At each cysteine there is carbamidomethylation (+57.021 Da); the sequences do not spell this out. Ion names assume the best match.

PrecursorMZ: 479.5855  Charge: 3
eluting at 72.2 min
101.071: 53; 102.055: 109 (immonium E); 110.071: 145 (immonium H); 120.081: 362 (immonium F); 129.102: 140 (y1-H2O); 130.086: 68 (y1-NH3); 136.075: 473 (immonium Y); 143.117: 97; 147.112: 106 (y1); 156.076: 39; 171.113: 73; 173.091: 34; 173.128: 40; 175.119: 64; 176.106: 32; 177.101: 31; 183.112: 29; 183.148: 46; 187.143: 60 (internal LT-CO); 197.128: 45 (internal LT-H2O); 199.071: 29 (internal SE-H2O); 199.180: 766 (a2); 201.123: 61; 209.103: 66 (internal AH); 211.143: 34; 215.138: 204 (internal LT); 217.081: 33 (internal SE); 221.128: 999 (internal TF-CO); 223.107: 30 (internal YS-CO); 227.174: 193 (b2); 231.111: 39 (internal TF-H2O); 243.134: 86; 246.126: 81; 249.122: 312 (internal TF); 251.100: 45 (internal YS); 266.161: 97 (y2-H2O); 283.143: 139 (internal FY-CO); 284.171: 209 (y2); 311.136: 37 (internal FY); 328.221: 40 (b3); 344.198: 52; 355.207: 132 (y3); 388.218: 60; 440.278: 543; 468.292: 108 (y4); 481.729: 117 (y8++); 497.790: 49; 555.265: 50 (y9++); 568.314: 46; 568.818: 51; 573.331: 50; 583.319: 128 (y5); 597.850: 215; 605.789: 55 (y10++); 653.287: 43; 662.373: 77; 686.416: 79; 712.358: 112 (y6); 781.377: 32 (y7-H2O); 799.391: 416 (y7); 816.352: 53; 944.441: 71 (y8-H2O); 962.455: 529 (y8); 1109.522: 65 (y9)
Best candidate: LLTFYSEDLAHK (very high, 99%)
Elemental formula: C67H101N15O20; Error: -0.0 ppm; Share of listed intensity explained: 76%; Bonds covered: 10 of 11; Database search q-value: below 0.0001

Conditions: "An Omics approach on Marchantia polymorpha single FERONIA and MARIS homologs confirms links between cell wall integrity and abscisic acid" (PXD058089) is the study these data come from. This one is from Marchantia polymorpha. Sample conditions: run type: fraction series; material: thallus with rhizoids; pooled conditions: Tak-1, Tak-2, Mpfer-1, Mpmri-1; extract: strong cation exchange fractionation; fraction: SCX fraction 8. Proteins were digested with trypsin. Which instrument and fragmentation? Q Exactive Plus and HCD.